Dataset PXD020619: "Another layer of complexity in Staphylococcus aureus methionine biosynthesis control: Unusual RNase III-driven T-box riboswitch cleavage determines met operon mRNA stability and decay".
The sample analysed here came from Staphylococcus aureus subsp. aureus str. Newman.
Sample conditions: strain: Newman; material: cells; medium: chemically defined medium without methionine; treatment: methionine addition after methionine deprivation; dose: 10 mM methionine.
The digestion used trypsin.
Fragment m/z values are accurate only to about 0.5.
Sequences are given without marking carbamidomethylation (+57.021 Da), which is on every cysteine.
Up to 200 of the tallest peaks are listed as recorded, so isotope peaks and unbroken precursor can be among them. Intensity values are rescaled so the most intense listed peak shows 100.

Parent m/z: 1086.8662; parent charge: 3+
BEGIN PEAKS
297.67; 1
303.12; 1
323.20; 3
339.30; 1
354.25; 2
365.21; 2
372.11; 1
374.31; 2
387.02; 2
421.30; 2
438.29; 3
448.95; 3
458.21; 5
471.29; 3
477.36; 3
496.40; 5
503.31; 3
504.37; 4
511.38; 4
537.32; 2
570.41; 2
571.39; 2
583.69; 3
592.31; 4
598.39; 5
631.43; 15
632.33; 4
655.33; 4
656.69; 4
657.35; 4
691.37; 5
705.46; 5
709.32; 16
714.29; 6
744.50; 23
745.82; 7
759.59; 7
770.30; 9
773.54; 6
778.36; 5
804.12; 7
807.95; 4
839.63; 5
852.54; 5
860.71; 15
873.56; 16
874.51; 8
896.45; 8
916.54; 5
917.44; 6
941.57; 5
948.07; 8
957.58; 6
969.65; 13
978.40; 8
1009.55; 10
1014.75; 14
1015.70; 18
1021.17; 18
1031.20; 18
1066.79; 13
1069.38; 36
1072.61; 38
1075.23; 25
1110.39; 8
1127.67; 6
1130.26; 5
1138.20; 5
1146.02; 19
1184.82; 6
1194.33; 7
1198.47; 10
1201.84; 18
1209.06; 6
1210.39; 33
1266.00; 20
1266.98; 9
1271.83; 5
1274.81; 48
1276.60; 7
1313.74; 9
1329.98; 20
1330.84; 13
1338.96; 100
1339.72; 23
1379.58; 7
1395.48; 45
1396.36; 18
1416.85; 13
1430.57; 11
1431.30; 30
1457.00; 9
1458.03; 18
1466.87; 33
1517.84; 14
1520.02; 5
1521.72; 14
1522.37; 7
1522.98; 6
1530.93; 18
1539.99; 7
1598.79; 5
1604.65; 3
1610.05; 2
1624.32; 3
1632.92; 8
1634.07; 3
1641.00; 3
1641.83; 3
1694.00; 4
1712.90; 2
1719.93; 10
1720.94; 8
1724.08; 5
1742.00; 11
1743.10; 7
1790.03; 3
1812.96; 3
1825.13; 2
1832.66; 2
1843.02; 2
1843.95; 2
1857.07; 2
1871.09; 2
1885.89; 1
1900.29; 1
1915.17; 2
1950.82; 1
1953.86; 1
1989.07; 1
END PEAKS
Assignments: y_24++ = 1338.96, y_23++ = 1274.81, y_25++ = 1395.48, y_9 = 1072.61, y_22++ = 1210.39, y_6 = 744.50, y_21++ = 1146.02, y_10 or y_22-NH3++ = 1201.84, y_18++ = 1031.20, y_7 = 873.56, y_15++ = 860.71, y_5 = 631.43, y_13 = 1517.84, y_19++ = 1066.79, y_12 = 1416.85, b_9 = 969.65, y_26++ = 1430.57, b_17 = 1742.00, y_15 = 1719.93, b_15++ = 770.30, y_14 = 1632.92, y_15 iso1 = 1720.94, y_7 iso1 = 874.51, b_17 iso1 = 1743.10, y_13++ = 759.59, b_15 = 1539.99, b_11 = 1127.67, a_9 = 941.57, y_5 iso1 = 632.33, y_14 iso1 = 1634.07, y_4 = 503.31, b_18 iso1 = 1843.95, b_18 = 1843.02, y_3 = 374.31
Proposed sequence: AQQAAIKEEASANNLSDTSQEAQEIQEAKR
Confidence: 99%
Modified residues: none
Molecular formula: C132H220N42O54
Calculated monoisotopic mass: 3257.5760 Da
Precursor mass error: +0.2 ppm
Intensity explained: 45%
Bond coverage: 18 of 29
Observed mass: 3257.577 Da
Stretches of unproven order: A1-A4, A10-S11, N13-L15, S19-E21, A22-Q23, A28-R30